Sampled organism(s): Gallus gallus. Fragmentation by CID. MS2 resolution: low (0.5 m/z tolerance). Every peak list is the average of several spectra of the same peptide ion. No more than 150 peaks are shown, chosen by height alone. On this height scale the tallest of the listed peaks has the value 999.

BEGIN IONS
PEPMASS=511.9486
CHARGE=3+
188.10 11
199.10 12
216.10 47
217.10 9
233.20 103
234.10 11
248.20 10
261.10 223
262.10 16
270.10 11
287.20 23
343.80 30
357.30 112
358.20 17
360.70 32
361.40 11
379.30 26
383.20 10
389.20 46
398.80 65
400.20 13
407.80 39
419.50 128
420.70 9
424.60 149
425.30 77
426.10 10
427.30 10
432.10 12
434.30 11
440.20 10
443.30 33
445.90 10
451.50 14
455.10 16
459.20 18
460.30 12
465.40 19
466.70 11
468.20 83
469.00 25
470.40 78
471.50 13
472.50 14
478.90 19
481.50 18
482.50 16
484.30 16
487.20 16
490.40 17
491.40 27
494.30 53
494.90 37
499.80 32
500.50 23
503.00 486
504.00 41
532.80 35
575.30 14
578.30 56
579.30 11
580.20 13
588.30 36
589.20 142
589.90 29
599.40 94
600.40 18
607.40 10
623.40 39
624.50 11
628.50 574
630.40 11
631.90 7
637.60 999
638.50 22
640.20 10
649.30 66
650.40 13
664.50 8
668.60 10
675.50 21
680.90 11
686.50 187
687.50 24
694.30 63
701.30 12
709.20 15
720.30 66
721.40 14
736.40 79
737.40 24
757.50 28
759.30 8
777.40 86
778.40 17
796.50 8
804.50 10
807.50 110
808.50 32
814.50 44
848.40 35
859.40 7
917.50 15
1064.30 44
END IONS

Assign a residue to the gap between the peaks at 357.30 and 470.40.
They sit 113.10 apart, and that matches leucine or isoleucine (L/I) (residue mass 113.08).

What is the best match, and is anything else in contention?
1. FLPGYAAGASELPLK: almost certain

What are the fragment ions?
357.30 = y3 +PLK | 470.40 = y4 +L | 599.40 = y5 +E | 686.50 = y6 +S | 343.80 = y6²⁺ | 757.50 = y7 +A | 379.30 = y7²⁺ | 814.50 = y8 +G | 407.80 = y8²⁺ | 443.30 = y9²⁺ +A | 637.60 = y13²⁺ | 261.10 = b2 +FL | 578.30 = b5 +PGY | 649.30 = b6 +A | 720.30 = b7 +A | 360.70 = b7²⁺ | 777.40 = b8 +G | 389.20 = b8²⁺ | 848.40 = b9 +A | 424.60 = b9²⁺ | 468.20 = b10²⁺ +S | 532.80 = b11²⁺ +E | 628.50 = y13-H2O²⁺ | 233.20 = a2 | 589.20 = b12²⁺ or y12²⁺ | 471.50 = y4 iso1 | 579.30 = b5 iso1 | 600.40 = y5 iso1 | 650.40 = b6 iso1 | 687.50 = y6 iso1 | 721.40 = b7 iso1 | 778.40 = b8 iso1